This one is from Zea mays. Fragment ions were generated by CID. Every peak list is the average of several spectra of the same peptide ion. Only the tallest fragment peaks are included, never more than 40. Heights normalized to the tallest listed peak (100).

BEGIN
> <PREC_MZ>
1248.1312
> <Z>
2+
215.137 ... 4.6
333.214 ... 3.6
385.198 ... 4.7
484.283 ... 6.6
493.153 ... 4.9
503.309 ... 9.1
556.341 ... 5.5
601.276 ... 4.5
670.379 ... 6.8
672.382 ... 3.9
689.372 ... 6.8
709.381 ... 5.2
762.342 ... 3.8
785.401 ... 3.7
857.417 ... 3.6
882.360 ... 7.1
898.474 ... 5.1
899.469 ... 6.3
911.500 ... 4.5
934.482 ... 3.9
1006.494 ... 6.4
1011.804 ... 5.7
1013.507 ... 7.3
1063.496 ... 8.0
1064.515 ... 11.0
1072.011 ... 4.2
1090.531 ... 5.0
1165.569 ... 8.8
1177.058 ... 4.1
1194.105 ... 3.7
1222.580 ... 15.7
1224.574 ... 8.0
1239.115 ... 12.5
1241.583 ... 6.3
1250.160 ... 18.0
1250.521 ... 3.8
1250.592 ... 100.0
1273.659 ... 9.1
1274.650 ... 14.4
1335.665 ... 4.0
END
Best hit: ALAVEVSDLDFIGTPEEAASFVSK
Confidence in the match: good
Mods: none
Formula: C112H175N25O39
Theoretical neutral mass: 2494.2479 Da
Matched intensity: 29%
Protein's organism: Zea mays
Stretches of unproven order: A1-E5, V6-S7, P15-E17, A18-F21, V22-K24
Peak annotations:
m/z 1222.580: y12
m/z 1239.115: precursor-H2O²⁺
m/z 1064.515: y10
m/z 1273.659: b12
m/z 1165.569: y11
m/z 1013.507: b10
m/z 670.379: b7
m/z 484.283: b5
m/z 1006.494: y19²⁺
m/z 709.381: y7
m/z 898.474: b9
m/z 1335.665: y13
m/z 785.401: b8
m/z 333.214: y3